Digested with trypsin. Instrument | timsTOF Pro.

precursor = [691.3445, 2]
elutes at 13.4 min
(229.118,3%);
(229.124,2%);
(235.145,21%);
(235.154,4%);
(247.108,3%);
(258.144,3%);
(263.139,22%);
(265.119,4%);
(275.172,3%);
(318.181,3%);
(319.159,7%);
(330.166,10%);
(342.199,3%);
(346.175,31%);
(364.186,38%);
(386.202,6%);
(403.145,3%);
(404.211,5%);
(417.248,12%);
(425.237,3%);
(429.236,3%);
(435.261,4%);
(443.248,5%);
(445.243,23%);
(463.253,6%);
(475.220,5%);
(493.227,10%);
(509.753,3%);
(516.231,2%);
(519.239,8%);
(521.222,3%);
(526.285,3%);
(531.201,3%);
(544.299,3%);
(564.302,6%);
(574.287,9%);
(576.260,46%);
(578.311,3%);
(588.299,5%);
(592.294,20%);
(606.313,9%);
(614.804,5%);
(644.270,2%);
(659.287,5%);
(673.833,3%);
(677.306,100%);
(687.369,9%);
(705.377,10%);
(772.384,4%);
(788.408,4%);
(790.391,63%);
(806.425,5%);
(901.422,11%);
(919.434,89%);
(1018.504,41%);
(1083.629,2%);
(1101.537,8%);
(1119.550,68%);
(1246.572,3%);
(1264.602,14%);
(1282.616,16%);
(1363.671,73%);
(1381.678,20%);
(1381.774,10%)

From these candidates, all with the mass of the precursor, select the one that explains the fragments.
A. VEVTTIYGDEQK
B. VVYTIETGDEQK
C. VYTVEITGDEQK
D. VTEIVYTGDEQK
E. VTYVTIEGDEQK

VYTVEITGDEQK, listed as C. Ion types: b and y; matched: 8 for A, 10 for B, 17 for C, 10 for D and 12 for E.

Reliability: 0.99
Ion assignments:
m/z 229.118: int VE
m/z 235.145: a2
m/z 247.108: int YT-18
m/z 258.144: y2-17
m/z 263.139: b2
m/z 265.119: int YT
m/z 275.172: y2
m/z 330.166: int TVE
m/z 342.199: int VEI
m/z 346.175: b3-18
m/z 364.186: b3
m/z 386.202: y3-18
m/z 403.145: int TGDE
m/z 404.211: y3
m/z 435.261: a4
m/z 443.248: int TVEI
m/z 445.243: b4-18
m/z 463.253: b4
m/z 493.227: int YTVE
m/z 509.753: y9^2
m/z 519.239: y4
m/z 564.302: a5
m/z 574.287: b5-18
m/z 576.260: y5
m/z 592.294: b5
m/z 677.306: y6
m/z 687.369: b6-18
m/z 705.377: b6
m/z 772.384: y7-18
m/z 788.408: b7-18
m/z 790.391: y7
m/z 806.425: b7
m/z 901.422: y8-18
m/z 919.434: y8
m/z 1018.504: y9
m/z 1101.537: y10-18
m/z 1119.550: y10
m/z 1264.602: y11-18
m/z 1282.616: y11
m/z 1381.678: precursor